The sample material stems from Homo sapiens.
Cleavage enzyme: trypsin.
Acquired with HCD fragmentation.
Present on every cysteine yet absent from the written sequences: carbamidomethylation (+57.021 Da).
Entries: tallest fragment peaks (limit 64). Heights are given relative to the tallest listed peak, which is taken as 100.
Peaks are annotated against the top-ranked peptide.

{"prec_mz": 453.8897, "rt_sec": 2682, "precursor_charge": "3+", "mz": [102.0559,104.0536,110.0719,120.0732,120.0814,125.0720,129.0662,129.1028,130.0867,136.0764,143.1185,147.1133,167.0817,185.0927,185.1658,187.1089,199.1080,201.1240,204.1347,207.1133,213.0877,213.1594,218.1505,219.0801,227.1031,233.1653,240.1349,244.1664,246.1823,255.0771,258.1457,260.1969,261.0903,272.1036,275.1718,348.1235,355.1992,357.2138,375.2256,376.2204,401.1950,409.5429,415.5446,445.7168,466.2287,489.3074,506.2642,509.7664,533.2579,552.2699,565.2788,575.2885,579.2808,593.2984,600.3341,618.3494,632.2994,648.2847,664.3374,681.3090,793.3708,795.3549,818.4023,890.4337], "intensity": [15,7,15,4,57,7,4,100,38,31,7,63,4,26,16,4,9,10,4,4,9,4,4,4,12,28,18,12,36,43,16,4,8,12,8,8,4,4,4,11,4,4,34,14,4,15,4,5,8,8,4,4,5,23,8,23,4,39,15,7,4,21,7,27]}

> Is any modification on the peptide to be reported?
None.

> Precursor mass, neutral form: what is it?
1358.647 Da, where the mass equals 3 times (m/z − 1.00728).

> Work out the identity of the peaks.
y1-H2O 129.1028
y1 147.1133
y1-NH3 130.0867
y2 246.1823
y11^3 415.5446
y8 890.4337
a2 185.0927
y5 593.2984
y6 664.3374
E immonium 102.0559
y8^2 445.7168
b4-NH3^2 227.1031
b2 213.0877
SME internal 348.1235
M immonium 104.0536
y9^2 509.7664
y3 375.2256
PEK internal 355.1992
y4 506.2642
y5-H2O 575.2885
y10-H2O^2 565.2788
y7 793.3708
y3-H2O 357.2138

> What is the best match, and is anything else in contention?
#1 DPEKPEASMEVK	almost certain, 99%